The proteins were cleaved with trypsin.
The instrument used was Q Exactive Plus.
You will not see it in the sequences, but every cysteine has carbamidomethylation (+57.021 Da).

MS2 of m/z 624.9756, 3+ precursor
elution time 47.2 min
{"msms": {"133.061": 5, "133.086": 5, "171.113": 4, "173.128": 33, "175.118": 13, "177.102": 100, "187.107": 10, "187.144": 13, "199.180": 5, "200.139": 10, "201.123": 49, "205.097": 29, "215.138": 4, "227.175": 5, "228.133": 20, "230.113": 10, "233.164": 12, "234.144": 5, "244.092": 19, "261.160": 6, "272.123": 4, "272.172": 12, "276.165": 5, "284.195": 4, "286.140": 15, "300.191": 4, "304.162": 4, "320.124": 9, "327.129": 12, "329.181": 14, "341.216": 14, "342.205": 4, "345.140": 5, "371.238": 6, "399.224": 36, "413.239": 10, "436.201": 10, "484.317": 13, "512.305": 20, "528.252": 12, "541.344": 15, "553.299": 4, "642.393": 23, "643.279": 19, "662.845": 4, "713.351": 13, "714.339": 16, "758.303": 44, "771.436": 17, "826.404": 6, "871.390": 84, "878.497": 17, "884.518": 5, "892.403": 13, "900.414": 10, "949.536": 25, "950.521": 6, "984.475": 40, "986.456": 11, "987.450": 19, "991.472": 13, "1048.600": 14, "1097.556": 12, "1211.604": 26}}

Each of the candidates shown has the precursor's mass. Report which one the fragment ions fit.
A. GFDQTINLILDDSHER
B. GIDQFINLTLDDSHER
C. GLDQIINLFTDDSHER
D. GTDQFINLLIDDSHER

GFDQTINLILDDSHER, choice A.

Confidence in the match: 99%
Fragment matches: 175.12: y1, 177.10: a2, 187.14: internal TI-28, 199.18: internal LI-28, 200.14: internal IN-28, 205.10: b2, 215.14: internal TI, 227.18: internal LI, 228.13: internal IN, 230.11: internal QT, 244.09: internal DQ, 304.16: y2, 320.12: b3, 327.13: internal DQT-18, 329.18: internal TIN, 341.22: internal INL, 345.14: internal DQT, 436.20: y7(2+), 528.25: y4, 643.28: y5, 662.85: y11(2+), 758.30: y6, 826.40: y14-17(2+), 871.39: y7, 984.48: y8, 1097.56: y9, 1211.60: y10
Likely interfering peptide: SLVADGFLLVSK, 2+, precursor 624.86. Ions: 201.12: b2, 234.14: y2, 300.19: b3, 878.50: y8, 949.54: y9, 1048.60: y10